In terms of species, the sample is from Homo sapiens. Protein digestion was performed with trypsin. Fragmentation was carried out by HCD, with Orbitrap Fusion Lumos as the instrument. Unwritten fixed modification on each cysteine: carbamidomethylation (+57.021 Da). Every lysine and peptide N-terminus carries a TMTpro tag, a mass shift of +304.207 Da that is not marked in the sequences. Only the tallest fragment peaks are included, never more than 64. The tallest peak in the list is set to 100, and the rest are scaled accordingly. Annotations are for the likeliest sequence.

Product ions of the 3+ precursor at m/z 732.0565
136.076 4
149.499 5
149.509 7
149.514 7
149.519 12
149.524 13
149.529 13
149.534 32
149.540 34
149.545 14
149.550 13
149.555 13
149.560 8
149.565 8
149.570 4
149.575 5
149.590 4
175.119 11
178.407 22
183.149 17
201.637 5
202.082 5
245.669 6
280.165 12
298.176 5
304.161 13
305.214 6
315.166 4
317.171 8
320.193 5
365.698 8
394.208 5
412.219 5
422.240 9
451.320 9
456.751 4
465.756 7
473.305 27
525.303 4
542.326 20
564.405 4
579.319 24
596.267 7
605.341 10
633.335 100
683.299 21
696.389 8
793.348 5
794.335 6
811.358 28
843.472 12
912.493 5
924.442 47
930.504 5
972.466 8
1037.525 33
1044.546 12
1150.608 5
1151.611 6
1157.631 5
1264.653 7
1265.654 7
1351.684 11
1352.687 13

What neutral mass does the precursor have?
2193.148 Da, from (m/z − 1.00728) × 3.

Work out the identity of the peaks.
136.076: imm Y, 175.119: y1, 202.082: internal SN, 280.165: internal PLS-H2O, 298.176: internal PLS, 304.161: y2, 305.214: cleaved tag, 315.166: internal LSN, 412.219: internal PLSN, 473.305: b2, 525.303: internal PLSNL, 596.267: y4, 605.341: a3, 633.335: b3, 683.299: y5, 793.348: y6-H2O, 794.335: y6-NH3, 811.358: y6, 843.472: b5, 912.493: b6-H2O, 924.442: y7, 930.504: b6, 1037.525: y8, 1044.546: b7, 1150.608: y9, 1151.611: y9 M+1, 1157.631: b8, 1264.653: y10, 1265.654: y10 M+1, 1351.684: y11, 1352.687: y11 M+1

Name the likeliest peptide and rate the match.
* PACPLSNLLLQSYEER | 99%

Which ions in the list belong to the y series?
y1, y2, y4, y5, y6, y7, y8, y9, y10 and y11.

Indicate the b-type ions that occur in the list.
b2, b3, b5, b6, b7 and b8.

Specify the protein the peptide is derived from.
Coiled-coil domain-containing protein 97 (CCDC97, Q96F63), residues 216 to 231.